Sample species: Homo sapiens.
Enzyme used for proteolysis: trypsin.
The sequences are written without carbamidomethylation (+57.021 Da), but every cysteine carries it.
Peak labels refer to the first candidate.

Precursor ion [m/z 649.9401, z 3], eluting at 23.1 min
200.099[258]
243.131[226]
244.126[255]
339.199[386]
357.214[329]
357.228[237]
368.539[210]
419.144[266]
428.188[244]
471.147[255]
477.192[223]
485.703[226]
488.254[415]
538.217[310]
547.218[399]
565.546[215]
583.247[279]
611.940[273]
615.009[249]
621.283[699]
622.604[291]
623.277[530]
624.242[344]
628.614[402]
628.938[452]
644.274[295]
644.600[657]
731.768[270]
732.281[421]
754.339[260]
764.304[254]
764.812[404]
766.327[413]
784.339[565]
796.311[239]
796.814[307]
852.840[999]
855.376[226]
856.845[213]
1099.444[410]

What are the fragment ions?
244.13 (b2+); 339.20 (b3-H2O+); 357.21 (b3+); 428.19 (y7++); 477.19 (y8-NH3++); 485.70 (y8++); 538.22 (b9-H2O++); 547.22 (b9++); 621.28 (y5+); 644.27 (precursor-NH3+++); 731.77 (y12++); 764.30 (y13-CH4SO++); 764.81 (y13-CH4SO++ iso1); 766.33 (y6-H2O+); 784.34 (y6+); 796.31 (y13++); 796.81 (y13++ iso1); 852.84 (y14++); 855.38 (y7+); 856.85 (b14-H2O++); 1099.44 (y9+)

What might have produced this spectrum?
DKLESEM[Oxidation]EDAYHEHQA (confidence 0.99)

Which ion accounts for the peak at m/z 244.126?
The peak at m/z 244.126 comes from b2+, that is, the first 2 residues (DK), charge 1+.

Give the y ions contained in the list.
y5, y6, y7, y8, y9, y12, y13 and y14.